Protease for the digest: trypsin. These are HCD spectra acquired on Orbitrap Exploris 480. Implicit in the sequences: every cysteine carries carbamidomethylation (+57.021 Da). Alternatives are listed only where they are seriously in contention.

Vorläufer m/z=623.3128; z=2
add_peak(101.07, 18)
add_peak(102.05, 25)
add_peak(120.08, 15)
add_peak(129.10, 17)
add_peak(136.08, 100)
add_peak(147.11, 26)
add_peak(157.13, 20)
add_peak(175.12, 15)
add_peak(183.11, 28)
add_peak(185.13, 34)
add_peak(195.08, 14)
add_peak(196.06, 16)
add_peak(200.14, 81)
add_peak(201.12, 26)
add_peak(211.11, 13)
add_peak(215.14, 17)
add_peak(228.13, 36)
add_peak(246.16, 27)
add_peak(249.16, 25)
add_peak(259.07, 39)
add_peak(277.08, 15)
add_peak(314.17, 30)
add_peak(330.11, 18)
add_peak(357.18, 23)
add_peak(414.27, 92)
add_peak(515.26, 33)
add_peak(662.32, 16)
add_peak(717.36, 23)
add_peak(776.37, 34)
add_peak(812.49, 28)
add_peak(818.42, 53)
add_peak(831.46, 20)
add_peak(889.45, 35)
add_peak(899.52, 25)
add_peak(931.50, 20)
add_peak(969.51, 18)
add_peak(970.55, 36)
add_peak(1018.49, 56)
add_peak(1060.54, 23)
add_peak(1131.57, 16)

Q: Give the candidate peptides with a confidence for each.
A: {"NIELNFPGDAR": "confident, 99%"}

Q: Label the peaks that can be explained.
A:
102.05 imm E
120.08 imm F
175.12 y1
200.14 a2
211.11 b2-NH3
228.13 b2
246.16 y2
357.18 b3
515.26 y5
662.32 y6
776.37 y7
889.45 y8
1018.49 y9
1131.57 y10
Probable second peptide in the scan: IAEITWEQVR/2 at m/z 622.83, with b2 185.13, b3 314.17, y6 818.42, y7 931.50, y8 1060.54